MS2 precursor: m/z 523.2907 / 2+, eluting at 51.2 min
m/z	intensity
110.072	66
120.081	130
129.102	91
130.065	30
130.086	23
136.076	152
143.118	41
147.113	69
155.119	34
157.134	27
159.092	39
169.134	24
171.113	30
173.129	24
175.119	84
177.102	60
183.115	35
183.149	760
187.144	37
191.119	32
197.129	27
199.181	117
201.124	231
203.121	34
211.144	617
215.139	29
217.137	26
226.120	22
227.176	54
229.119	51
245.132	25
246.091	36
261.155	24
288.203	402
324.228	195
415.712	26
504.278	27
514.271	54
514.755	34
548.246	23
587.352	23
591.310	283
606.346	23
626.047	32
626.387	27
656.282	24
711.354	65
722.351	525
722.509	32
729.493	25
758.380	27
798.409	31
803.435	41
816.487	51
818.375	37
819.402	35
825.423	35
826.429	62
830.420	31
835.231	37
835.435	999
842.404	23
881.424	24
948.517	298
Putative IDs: {"PLLMSTDLR": 0.99}
Calculated monoisotopic mass: 1044.5638 Da
Precursor mass error: +2.9 ppm
Cleavages seen: 7 of 8
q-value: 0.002
Protein: Alpha-N-acetylgalactosaminidase (Naga, Q9QWR8)
Labelled peaks: 175.119 [y1] | 183.149 [a2] | 199.181 [int(LL-CO)] | 201.124 [int(DL-CO)] | 211.144 [b2] | 217.137 [int(LM-CO)] | 227.176 [int(LL)] | 229.119 [int(DL)] | 245.132 [int(LM)] | 288.203 [y2] | 324.228 [b3] | 504.278 [y4] | 591.310 [y5] | 722.351 [y6] | 758.380 [b7] | 835.435 [y7] | 948.517 [y8]

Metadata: The sample analysed here came from Mus musculus. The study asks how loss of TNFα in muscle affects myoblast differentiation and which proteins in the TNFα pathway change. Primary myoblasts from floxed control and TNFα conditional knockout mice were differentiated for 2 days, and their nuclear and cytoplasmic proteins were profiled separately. Sample details: material: primary myoblasts; genotype: floxed control (Tnf flox); time: 2 days differentiation; extract: nuclear protein fraction. The enzyme used for digestion was trypsin. Tandem mass spectra were obtained on Orbitrap Exploris 480 by means of HCD fragmentation.